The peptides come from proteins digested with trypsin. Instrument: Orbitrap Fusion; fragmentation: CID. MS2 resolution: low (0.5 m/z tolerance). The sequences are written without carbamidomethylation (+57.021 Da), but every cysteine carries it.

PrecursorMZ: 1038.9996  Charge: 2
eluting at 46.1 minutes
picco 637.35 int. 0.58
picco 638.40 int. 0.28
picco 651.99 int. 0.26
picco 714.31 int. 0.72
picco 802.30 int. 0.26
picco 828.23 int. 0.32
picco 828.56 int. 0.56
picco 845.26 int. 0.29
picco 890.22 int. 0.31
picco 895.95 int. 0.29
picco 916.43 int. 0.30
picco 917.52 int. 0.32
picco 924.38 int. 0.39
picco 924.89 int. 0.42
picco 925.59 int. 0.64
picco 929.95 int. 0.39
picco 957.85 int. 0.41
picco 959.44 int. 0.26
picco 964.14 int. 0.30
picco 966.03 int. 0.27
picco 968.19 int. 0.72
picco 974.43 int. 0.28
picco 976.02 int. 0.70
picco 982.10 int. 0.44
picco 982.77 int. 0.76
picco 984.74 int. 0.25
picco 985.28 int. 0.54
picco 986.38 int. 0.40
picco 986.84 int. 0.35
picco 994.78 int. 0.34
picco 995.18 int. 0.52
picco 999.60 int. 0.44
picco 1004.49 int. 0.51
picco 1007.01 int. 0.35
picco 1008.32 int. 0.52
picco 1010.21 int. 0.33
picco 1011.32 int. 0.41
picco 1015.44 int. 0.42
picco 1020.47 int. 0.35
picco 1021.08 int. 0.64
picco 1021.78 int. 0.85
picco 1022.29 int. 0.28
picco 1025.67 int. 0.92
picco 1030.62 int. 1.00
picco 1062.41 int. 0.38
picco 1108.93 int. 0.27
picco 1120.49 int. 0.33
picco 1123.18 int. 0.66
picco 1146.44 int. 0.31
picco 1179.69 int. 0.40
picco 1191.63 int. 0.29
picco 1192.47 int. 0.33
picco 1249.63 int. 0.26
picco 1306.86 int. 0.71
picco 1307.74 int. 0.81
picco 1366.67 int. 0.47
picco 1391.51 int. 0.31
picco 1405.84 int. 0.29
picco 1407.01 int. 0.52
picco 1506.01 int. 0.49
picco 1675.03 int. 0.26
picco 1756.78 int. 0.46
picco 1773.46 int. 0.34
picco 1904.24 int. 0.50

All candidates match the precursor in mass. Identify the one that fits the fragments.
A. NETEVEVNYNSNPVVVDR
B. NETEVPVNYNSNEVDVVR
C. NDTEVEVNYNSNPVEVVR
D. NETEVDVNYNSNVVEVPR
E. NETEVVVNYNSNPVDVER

E fits best.

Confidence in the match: 99%
Matched peaks:
714.31	y6
1306.86	y11
828.56	y7
982.10	y17++
1192.47	y10
917.52	y16++
1405.84	y12
1675.03	b15
1249.63	b11